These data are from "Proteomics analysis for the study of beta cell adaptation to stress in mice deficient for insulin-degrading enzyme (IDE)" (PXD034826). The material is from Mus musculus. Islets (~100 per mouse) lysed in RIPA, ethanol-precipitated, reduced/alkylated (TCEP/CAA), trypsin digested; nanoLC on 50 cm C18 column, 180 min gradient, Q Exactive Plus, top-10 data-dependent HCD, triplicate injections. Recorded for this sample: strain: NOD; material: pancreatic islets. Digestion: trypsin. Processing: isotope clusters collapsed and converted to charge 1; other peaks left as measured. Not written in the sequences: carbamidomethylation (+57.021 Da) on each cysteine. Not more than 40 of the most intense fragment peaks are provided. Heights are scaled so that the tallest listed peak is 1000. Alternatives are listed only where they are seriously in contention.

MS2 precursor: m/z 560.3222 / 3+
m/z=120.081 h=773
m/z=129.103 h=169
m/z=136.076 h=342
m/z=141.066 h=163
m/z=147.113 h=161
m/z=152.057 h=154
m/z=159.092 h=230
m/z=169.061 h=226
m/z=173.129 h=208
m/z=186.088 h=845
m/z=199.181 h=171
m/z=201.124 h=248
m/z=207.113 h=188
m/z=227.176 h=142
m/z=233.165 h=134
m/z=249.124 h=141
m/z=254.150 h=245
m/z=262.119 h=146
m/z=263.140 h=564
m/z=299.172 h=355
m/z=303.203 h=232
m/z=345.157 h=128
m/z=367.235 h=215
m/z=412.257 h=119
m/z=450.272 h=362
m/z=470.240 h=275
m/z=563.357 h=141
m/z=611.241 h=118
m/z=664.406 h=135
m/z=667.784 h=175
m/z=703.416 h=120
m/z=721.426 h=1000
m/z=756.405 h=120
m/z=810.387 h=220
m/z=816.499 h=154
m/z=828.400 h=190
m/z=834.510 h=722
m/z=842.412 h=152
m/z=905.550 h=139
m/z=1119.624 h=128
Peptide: ANIIFNTALGTIFGVK
How sure: 99%
Calculated monoisotopic mass: 1677.9454 Da; Precursor mass error: -0.4 ppm; Share of listed intensity explained: 60%; Bond coverage: 11 of 15; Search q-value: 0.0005; From protein: Sulfide:quinone oxidoreductase, mitochondrial (Sqor, Q9R112); Location: 225-240; Taxon: Mus musculus; Order not fixed by the main ion series: A1-N2, F5-T7, G14-V15
Peak labels:
ion	m/z
y7	721.43
b2	186.09
immonium F	120.08
y8	834.51
y4	450.27
b3	299.17
y3	303.20
b2-NH3	169.06
internal II-CO	199.18
y1-H2O	129.10
y1	147.11
y8-H2O	816.50
internal FN	262.12
internal II	227.18
y5	563.36
y9	905.55
y6	664.41
y7-H2O	703.42
b7-H2O	756.41
b4	412.26